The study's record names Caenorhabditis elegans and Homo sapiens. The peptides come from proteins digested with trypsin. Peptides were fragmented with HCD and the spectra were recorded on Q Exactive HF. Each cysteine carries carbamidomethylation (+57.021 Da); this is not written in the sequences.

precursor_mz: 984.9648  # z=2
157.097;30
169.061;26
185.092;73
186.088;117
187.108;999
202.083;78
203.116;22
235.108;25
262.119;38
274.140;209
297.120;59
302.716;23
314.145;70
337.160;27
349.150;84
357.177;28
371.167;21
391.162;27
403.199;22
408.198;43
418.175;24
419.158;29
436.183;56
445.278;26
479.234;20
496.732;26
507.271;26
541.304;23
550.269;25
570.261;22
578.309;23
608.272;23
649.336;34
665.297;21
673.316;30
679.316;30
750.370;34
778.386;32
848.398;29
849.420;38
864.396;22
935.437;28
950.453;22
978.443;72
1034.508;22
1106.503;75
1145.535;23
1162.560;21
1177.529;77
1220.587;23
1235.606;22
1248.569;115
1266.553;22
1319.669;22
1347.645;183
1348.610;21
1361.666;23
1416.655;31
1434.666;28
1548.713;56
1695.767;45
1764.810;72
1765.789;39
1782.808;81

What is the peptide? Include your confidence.
GQQGQAEAAHQAAVSNFSPA (99%)

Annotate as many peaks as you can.
157.097 [internal SP-CO]; 169.061 [b2-NH3]; 185.092 [internal SP]; 186.088 [b2]; 187.108 [y2]; 202.083 [internal SN]; 235.108 [internal FS]; 262.119 [internal NF]; 274.140 [y3]; 297.120 [b3-NH3]; 314.145 [b3]; 337.160 [internal AHQ]; 349.150 [internal SNF]; 371.167 [b4]; 403.199 [y4-H2O]; 408.198 [internal AAHQ]; 436.183 [internal SNFS]; 570.261 [b6]; 848.398 [b17^2+]; 978.443 [b10]; 1106.503 [b11]; 1177.529 [b12]; 1248.569 [b13]; 1347.645 [b14]; 1416.655 [b15-H2O]; 1434.666 [b15]; 1548.713 [b16]; 1695.767 [b17]; 1764.810 [b18-H2O]; 1765.789 [b18-NH3]; 1782.808 [b18]

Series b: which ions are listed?
b2, b3, b4, b6, b10, b11, b12, b13, b14, b15, b16, b17 and b18.